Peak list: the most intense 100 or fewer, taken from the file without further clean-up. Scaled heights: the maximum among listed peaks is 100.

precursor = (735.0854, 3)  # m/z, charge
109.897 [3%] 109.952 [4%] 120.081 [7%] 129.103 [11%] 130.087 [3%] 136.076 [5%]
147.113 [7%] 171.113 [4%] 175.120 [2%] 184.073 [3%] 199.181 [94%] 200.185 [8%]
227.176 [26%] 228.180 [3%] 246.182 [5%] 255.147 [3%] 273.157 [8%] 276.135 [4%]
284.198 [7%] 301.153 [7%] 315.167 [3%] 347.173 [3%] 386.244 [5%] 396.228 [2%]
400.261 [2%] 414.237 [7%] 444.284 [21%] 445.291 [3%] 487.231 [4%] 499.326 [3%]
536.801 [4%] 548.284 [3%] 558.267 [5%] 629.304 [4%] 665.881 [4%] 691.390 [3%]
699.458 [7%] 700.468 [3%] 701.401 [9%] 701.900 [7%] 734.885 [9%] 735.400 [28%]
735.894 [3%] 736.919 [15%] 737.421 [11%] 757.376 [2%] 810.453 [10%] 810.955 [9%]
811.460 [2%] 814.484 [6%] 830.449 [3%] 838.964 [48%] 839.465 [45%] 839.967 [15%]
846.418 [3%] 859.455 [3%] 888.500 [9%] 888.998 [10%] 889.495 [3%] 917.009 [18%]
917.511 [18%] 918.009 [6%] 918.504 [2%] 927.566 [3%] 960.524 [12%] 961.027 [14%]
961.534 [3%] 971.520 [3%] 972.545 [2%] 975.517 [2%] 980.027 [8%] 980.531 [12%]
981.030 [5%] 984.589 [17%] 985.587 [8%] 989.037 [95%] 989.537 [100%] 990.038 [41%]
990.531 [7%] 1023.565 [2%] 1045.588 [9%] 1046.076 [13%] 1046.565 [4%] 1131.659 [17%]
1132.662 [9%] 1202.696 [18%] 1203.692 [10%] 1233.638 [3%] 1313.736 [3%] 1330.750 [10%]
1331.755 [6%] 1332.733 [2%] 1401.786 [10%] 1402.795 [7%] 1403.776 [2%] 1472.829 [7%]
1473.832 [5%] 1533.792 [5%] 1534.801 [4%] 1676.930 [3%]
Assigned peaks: 147.113 [y(1) +K], 246.182 [y(2) +V], 444.284 [y(4) +PT], 699.458 [y(6) +RV], 814.484 [y(7) +D], 927.566 [y(8) +I], 984.589 [y(9) +G], 1131.659 [y(10) +F], 1202.696 [y(11) +A], 1330.750 [y(12) +Q], 665.881 [y(12)++], 1401.786 [y(13) +A], 701.401 [y(13)++], 1472.829 [y(14) +A], 736.919 [y(14)++], 810.453 [y(15)++ +F], 1676.930 [y(16) +G], 838.964 [y(16)++], 888.500 [y(17)++ +V], 917.009 [y(18)++ +G], 960.524 [y(19)++ +S], 989.037 [y(20)++ +G], 1045.588 [y(21)++ +I], 227.176 [b(2) +II], 284.198 [b(3) +G], 129.103 [y(1)-H2O], 130.087 [y(1)-NH3], 1313.736 [y(12)-NH3], 830.449 [y(16)-NH3++], 980.027 [y(20)-H2O++], 980.531 [y(20)-NH3++], 199.181 [a(2)], 171.113 [internal-IG], 276.135 [internal-GFA], 301.153 [internal-GSGV], 315.167 [internal-IGSG], 347.173 [internal-QAF], 120.081 [imm F], 200.185 [a(2) M+1], 228.180 [b(2) M+1], 445.291 [y(4) M+1], 700.468 [y(6) M+1], 701.900 [y(13)++ M+1], 737.421 [y(14)++ M+1], 810.955 [y(15)++ M+1], 811.460 [y(15)++ M+2], 839.465 [y(16)++ M+1], 839.967 [y(16)++ M+2], 888.998 [y(17)++ M+1], 889.495 [y(17)++ M+2], 917.511 [y(18)++ M+1], 918.009 [y(18)++ M+2], 918.504 [y(18)++ M+3], 961.027 [y(19)++ M+1], 961.534 [y(19)++ M+2], 981.030 [y(20)-NH3++ M+1], 985.587 [y(9) M+1], 989.537 [y(20)++ M+1], 990.038 [y(20)++ M+2], 990.531 [y(20)++ M+3], 1132.662 [y(10) M+1], 1203.692 [y(11) M+1], 1331.755 [y(12) M+1], 1402.795 [y(13) M+1], 1473.832 [y(14) M+1]
Candidates:
1) IIGSGVGFAAQAFGIDRVPTVK	confident, 99%
Modifications: none
Calculated mass: 2202.2161 Da
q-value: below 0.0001
Organism: Nitratidesulfovibrio vulgaris
Order not fixed by the main ion series: R17-V18, P19-T20

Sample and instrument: Species listed for the study: Nitratidesulfovibrio vulgaris str. Hildenborough and Methanococcus maripaludis S2. Sample details: material: whole cells; medium: CCMA medium, anaerobic, 37 °C; time: stationary phase. The proteins were cleaved with trypsin. Fragmentation was carried out by HCD, with Orbitrap Exploris 480 as the instrument.